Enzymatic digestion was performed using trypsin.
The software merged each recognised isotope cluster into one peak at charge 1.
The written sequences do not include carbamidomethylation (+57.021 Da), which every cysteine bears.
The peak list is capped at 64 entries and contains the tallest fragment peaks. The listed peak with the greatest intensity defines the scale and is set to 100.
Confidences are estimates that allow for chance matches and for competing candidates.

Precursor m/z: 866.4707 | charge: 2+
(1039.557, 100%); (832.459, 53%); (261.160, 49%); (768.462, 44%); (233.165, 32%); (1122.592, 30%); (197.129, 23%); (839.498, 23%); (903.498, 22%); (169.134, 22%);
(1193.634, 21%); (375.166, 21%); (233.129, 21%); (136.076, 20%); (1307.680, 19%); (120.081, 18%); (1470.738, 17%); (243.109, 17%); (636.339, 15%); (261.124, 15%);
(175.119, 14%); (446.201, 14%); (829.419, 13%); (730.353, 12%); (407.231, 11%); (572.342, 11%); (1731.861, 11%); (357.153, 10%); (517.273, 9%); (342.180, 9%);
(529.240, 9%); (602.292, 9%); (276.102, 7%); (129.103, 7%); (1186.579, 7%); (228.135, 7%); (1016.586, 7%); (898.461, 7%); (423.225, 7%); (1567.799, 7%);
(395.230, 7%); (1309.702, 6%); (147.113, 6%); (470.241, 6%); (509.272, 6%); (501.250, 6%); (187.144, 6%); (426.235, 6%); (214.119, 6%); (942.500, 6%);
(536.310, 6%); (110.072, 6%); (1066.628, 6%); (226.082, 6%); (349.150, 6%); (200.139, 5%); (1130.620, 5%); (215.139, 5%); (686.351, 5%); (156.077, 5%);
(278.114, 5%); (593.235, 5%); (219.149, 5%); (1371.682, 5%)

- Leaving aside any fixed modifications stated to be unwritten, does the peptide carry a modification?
  Yes, the following: oxidation on M13.

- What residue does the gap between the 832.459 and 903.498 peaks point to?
  The residue mass of alanine (A) is 71.037, which matches the gap of 71.039.

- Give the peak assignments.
  y1 +K 147.11 | y3 +M(ox)I 407.23 | y5 +TQ 636.34 | y7 +PV 832.46 | y8 +A 903.50 | y9 +L 1016.59 | y10 +N 1130.62 | b2 +IF 261.16 | y1-H2O 129.10 | y5-CH4SO 572.34 | y7-CH4SO 768.46 | y8-CH4SO 839.50 | y10-CH4SO 1066.63 | a2 233.17 | VNQ internal 342.18 | NQN internal 357.15 | PVTQ internal 426.24 | PVTQM(ox)I internal 686.35 | F immonium 120.08

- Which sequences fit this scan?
  * IFVNQNLAPVTQM(ox)IK, 90%

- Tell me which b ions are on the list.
  b2.

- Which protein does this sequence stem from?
  Protein suppressor of sable isoform X1 (LOC118268722, A0A9R0D3Z5, Spodoptera frugiperda), residues 973 to 987 (shared; other genes: 1).

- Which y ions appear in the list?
  y1, y3, y5, y7, y8, y9 and y10.

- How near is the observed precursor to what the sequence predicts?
  The deviation from the calculated m/z of 866.4767 is -7.0 ppm.